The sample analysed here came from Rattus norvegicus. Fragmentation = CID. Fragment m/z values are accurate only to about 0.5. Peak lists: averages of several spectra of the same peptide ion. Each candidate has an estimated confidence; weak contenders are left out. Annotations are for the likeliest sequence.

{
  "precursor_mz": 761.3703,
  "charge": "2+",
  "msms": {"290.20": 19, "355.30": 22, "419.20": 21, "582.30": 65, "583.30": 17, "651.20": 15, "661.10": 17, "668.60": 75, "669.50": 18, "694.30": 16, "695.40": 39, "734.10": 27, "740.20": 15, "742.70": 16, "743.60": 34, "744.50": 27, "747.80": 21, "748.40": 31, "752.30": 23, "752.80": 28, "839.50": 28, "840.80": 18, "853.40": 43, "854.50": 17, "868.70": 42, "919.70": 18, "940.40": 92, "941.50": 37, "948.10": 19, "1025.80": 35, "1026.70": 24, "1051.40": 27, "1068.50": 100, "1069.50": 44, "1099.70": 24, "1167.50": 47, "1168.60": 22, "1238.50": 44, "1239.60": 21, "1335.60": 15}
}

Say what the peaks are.
290.20 y2
419.20 y3
695.40 y5
853.40 y7
940.40 y8
1068.50 y9
1167.50 y10
1238.50 y11
1335.60 y12
668.60 y12^2
355.30 b3
1051.40 y9-NH3
651.20 b6-H2O
582.30 y4 or b5
752.30 p-H2O^2
854.50 y7 M+1
941.50 y8 M+1
1069.50 y9 M+1
1168.60 y10 M+1
1239.60 y11 M+1

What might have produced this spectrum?
* WPAVQSSALYEDR (99%)